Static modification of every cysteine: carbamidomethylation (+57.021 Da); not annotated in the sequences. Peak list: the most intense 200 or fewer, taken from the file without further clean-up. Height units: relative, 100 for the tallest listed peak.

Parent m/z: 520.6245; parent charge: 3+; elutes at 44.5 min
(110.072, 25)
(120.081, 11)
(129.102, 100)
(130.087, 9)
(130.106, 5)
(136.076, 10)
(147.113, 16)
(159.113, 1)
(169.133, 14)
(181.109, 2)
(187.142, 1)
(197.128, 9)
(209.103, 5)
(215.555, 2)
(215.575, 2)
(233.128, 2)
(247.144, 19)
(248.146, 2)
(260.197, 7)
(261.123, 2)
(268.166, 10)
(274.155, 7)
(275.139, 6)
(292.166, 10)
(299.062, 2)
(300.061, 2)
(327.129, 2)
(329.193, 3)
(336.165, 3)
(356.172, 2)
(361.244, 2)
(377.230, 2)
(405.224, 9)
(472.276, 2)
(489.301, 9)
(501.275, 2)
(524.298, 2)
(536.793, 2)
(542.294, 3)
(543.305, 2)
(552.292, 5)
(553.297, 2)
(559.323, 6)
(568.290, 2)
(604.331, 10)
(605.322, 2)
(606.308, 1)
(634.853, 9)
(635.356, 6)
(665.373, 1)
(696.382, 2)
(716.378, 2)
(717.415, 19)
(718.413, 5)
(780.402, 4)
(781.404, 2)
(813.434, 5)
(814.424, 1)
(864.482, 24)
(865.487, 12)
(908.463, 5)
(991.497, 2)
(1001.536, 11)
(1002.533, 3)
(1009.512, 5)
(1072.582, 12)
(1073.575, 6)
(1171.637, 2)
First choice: KYPVAHFIDQTLK
Probability correct: 0.99
PTMs: none; Theoretical neutral mass: 1558.8508 Da; Error: +0.6 ppm; Bond coverage: 12 of 12; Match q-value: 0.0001; Source protein: Plasma protease C1 inhibitor (SERPING1, P05155)
Explained peaks: imm. H (110.072), imm. F (120.081), y1-H2O (129.102), y1-NH3 (130.087), y1-H2O isotope (130.106), imm. Y (136.076), y1 (147.113), int. PV-CO (169.133), int. AH-CO (181.109), int. PV (197.128), int. AH (209.103), int. YP-CO (233.128), y2 (260.197), int. YP (261.123), int. PVA (268.166), b2-H2O (274.155), b2-NH3 (275.139), b2 (292.166), int. AHF (356.172), y3 (361.244), int. PVAH (405.224), y4-NH3 (472.276), y4 (489.301), y8++ (501.275), y9++ (536.793), b5-NH3 (542.294), int. PVAHF (552.292), int. PVAHF isotope (553.297), b5 (559.323), y5 (604.331), y11++ (634.853), y11++ isotope (635.356), int. PVAHFI (665.373), b6 (696.382), y12++ (716.378), y6 (717.415), y6 isotope (718.413), y7 (864.482), y7 isotope (865.487), y8 (1001.536), y8 isotope (1002.533), y9 (1072.582), y10 (1171.637)

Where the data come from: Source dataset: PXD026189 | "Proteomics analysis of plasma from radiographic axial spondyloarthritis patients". The specimen is from Homo sapiens. Recorded for this sample: material: depleted plasma; treatment: adalimumab; clinical group: axial spondyloarthritis, non-responder. Proteins were proteolysed with trypsin. MS instrument: Q Exactive HF.